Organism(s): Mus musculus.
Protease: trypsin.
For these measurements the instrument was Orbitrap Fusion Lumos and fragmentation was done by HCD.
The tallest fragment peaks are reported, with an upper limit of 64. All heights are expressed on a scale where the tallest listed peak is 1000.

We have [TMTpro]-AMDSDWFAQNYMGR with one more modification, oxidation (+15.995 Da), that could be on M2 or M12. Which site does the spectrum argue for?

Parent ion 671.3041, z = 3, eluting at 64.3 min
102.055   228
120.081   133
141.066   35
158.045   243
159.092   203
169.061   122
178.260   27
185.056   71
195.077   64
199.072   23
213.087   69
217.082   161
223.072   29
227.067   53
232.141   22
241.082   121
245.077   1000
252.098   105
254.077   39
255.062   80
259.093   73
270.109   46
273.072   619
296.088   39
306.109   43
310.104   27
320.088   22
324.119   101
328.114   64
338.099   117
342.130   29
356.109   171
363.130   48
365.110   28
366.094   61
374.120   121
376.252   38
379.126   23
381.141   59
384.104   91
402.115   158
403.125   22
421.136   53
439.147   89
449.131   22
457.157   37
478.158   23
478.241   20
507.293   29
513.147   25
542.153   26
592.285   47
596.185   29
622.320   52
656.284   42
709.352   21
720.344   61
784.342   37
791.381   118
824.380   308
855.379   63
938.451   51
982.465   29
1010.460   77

The modification is placed on M12, which gives [TMTpro]-AMDSDWFAQNYM[Oxidation]GR. The ion evidence from b_5 at 824.380, y_7 at 855.379 and b_6 at 1010.460 matches a modified M12 and not a modification on M2.

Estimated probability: 0.99
Matched peaks: b_5 = 824.38 | immonium W = 159.09 | immonium F = 120.08 | y_7-CH4SO = 791.38 | b_6 = 1010.46 | y_7 = 855.38 | y_6-CH4SO = 720.34 | b_3 = 622.32 | y_8-CH4SO = 938.45 | y_5-CH4SO = 592.29 | y_5 = 656.28 | b_1 = 376.25 | y_6 = 784.34 | b_2 = 507.29 | a_6 = 982.47 | y_2 = 232.14 | b_4 = 709.35 | y_4-CH4SO = 478.24